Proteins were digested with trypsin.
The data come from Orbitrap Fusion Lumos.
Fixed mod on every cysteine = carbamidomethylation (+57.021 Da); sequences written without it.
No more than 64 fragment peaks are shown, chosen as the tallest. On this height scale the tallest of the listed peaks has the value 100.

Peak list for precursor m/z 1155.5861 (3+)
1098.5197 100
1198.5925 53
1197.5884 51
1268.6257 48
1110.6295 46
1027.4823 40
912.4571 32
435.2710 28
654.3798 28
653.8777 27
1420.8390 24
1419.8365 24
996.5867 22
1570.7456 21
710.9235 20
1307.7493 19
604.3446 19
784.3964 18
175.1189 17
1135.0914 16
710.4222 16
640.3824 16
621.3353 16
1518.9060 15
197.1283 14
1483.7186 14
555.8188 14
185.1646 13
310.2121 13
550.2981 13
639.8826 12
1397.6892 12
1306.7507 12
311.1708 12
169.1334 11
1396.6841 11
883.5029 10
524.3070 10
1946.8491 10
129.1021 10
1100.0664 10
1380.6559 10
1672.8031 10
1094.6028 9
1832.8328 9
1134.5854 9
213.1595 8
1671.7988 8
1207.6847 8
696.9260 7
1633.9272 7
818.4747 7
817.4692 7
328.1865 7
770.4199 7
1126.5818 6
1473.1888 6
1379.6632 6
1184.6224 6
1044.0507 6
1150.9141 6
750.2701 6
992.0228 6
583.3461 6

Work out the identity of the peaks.
175.12	y1
435.27	y3
550.30	y4
621.34	y5
311.17	y5^2
784.40	y6
912.46	y7
1027.48	y8
1098.52	y9
1197.59	y10
1268.63	y11
1396.68	y12
1483.72	y13
1570.75	y14
1671.80	y15
1946.85	y17
213.16	b2
770.42	b6
883.50	b7
996.59	b8
1110.63	b9
555.82	b9^2
1207.68	b10
604.34	b10^2
1306.75	b11
653.88	b11^2
1419.84	b12
710.42	b12^2
1518.91	b13
1633.93	b14
817.47	b14^2
1134.59	b20^2
1379.66	y12-NH3
185.16	a2
169.13	PV-CO internal
197.13	PV internal
310.21	PVI internal
328.19	IVD internal
524.31	PVIVD internal
654.38	b11^2 M+1
710.92	b12^2 M+1
1135.09	b20^2 M+1
1198.59	y10 M+1
1380.66	y12-NH3 M+1
1397.69	y12 M+1
1420.84	b12 M+1
1672.80	y15 M+1

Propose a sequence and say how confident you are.
* LVKEYHLLNPVIVDCTSSQAVADQYADFLR (near certain, 99%)

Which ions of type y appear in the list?
y1, y3, y4, y5, y6, y7, y8, y9, y10, y11, y12, y13, y14, y15 and y17.

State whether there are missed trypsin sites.
The missed-cleavage count is 1, with no cut after K3.

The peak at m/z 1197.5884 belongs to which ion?
The ion y10 accounts for m/z 1197.5884: the last 10 residues (VADQYADFLR), charge 1+.